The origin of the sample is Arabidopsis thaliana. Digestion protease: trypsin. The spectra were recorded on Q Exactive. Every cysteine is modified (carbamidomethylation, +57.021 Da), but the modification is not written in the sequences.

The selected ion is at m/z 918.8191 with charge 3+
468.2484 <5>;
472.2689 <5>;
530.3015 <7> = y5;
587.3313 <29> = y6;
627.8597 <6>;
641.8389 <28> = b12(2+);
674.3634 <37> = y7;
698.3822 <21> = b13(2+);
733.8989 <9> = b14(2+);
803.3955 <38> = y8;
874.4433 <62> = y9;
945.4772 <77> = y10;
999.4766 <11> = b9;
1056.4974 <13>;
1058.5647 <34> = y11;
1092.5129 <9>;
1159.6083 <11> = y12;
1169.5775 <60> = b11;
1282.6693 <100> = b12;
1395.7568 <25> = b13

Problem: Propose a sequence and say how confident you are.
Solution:
1) LAEDGRIEDVALIAETLAAESGANVAR (confidence 99%)

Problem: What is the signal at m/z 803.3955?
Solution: The ion y8 gives the peak at m/z 803.3955; it corresponds to the last 8 residues (ESGANVAR), charge 1+.

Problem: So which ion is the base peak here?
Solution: m/z 1282.6693 is identified as b12, representing the first 12 residues (LAEDGRIEDVAL), charge 1+.

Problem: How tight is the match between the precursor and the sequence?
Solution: With a calculated m/z of 918.8138, the error comes to +5.8 ppm.

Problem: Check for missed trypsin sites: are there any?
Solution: Yes: after R6 (1 in all).